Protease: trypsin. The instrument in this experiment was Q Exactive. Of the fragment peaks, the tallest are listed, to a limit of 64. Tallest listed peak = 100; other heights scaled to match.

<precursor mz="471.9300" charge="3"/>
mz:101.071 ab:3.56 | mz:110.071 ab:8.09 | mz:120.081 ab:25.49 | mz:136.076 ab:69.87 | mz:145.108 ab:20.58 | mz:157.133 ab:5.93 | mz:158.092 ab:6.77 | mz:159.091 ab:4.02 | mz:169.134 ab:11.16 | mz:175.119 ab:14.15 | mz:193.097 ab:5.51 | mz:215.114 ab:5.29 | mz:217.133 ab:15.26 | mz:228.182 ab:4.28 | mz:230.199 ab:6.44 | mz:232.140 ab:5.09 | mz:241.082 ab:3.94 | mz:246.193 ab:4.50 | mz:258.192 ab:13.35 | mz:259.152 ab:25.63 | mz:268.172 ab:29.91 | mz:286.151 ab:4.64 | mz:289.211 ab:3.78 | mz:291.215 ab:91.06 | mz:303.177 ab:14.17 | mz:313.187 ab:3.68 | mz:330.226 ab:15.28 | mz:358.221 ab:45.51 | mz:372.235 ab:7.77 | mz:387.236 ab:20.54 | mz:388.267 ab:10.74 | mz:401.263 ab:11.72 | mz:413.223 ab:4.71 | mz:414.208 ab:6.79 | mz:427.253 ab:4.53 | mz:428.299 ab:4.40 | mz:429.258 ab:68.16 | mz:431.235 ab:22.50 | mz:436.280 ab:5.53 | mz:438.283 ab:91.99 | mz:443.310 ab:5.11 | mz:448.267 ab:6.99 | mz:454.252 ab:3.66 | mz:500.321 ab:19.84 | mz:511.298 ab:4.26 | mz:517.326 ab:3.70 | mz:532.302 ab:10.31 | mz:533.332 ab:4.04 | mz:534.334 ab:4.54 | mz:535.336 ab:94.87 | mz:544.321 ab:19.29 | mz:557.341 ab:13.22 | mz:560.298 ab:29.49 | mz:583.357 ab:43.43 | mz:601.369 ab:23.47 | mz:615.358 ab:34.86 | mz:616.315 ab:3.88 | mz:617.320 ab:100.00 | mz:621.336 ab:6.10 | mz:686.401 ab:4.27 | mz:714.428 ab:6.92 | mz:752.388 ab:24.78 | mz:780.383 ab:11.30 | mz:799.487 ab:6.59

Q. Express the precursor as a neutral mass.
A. 1412.768 Da, which is the difference m/z − 1.00728 multiplied by 3.

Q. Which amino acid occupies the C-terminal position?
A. K, lysine.

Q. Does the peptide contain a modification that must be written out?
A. Yes. Mods: an iTRAQ 4-plex tag on the N-terminus and an iTRAQ 4-plex tag on K10.

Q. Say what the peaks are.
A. {"y1 +K(itraq4)": 291.215, "y2 +F": 438.283, "y3 +P": 535.336, "y3²⁺": 268.172, "b1 +(itraq4)-N": 259.152, "b2 +V": 358.221, "b3 +A": 429.258, "b4 +M": 560.298, "b5 +G": 617.320, "b6 +Y": 780.383, "y3-H2O": 517.326, "a2": 330.226, "a3": 401.263, "a4": 532.302, "a6": 752.388, "F immonium": 120.081, "Y immonium": 136.076, "tag ion": 145.108}

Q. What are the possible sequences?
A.
- (itraq4)-NVAMGYVPFK(itraq4) [99%]

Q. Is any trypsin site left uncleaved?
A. No missed cleavages.

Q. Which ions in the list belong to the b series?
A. b1, b2, b3, b4, b5 and b6.